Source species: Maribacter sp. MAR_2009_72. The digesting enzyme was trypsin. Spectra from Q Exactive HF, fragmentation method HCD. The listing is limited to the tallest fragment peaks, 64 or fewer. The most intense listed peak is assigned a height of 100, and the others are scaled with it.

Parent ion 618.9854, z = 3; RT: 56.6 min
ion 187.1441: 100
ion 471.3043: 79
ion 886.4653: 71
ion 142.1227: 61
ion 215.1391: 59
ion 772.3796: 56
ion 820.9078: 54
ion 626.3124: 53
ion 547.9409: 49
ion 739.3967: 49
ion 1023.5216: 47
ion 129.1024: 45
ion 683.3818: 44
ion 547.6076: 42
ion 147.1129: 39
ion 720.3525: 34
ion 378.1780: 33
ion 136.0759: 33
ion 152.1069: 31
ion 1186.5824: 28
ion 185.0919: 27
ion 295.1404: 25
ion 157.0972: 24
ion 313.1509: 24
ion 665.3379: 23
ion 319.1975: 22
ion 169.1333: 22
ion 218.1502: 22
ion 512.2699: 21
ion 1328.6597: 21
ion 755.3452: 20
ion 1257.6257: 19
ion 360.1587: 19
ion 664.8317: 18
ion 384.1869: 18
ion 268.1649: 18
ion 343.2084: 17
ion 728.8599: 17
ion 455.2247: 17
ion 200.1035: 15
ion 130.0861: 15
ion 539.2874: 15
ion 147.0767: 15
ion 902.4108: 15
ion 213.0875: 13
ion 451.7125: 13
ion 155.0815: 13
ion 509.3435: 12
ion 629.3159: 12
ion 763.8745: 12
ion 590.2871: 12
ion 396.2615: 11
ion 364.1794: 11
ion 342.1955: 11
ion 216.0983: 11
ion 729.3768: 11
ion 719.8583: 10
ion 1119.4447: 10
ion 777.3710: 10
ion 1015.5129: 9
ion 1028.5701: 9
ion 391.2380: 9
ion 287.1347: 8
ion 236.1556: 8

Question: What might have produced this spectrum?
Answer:
1) LTPSQAAYHFISGYTAK - 99%

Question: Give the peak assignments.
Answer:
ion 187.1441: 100 a2
ion 471.3043: 79 unassigned
ion 886.4653: 71 y8
ion 142.1227: 61 unassigned
ion 215.1391: 59 b2
ion 772.3796: 56 y14²⁺
ion 820.9078: 54 y15²⁺
ion 626.3124: 53 y6
ion 547.9409: 49 y15³⁺+i
ion 739.3967: 49 y7
ion 1023.5216: 47 y9
ion 129.1024: 45 y1-H2O
ion 683.3818: 44 unassigned
ion 547.6076: 42 y15³⁺
ion 147.1129: 39 y1
ion 720.3525: 34 y13-NH3²⁺
ion 378.1780: 33 unassigned
ion 136.0759: 33 immonium Y
ion 152.1069: 31 unassigned
ion 1186.5824: 28 y10
ion 185.0919: 27 internal PS
ion 295.1404: 25 internal PSQ-H2O
ion 157.0972: 24 internal PS-CO
ion 313.1509: 24 internal PSQ
ion 665.3379: 23 y12²⁺+i
ion 319.1975: 22 y3
ion 169.1333: 22 unassigned
ion 218.1502: 22 y2
ion 512.2699: 21 y9²⁺
ion 1328.6597: 21 y12
ion 755.3452: 20 unassigned
ion 1257.6257: 19 y11
ion 360.1587: 19 unassigned
ion 664.8317: 18 y12²⁺
ion 384.1869: 18 internal PSQA
ion 268.1649: 18 unassigned
ion 343.2084: 17 unassigned
ion 728.8599: 17 y13²⁺
ion 455.2247: 17 internal PSQAA
ion 200.1035: 15 internal QA
ion 130.0861: 15 y1-NH3
ion 539.2874: 15 y5
ion 147.0767: 15 unassigned
ion 902.4108: 15 unassigned
ion 213.0875: 13 unassigned
ion 451.7125: 13 unassigned
ion 155.0815: 13 unassigned
ion 509.3435: 12 unassigned
ion 629.3159: 12 y11²⁺
ion 763.8745: 12 y14-NH3²⁺
ion 590.2871: 12 unassigned
ion 396.2615: 11 unassigned
ion 364.1794: 11 unassigned
ion 342.1955: 11 unassigned
ion 216.0983: 11 internal SQ
ion 729.3768: 11 unassigned
ion 719.8583: 10 y13-H2O²⁺
ion 1119.4447: 10 unassigned
ion 777.3710: 10 unassigned
ion 1015.5129: 9 unassigned
ion 1028.5701: 9 unassigned
ion 391.2380: 9 unassigned
ion 287.1347: 8 internal SQA
ion 236.1556: 8 unassigned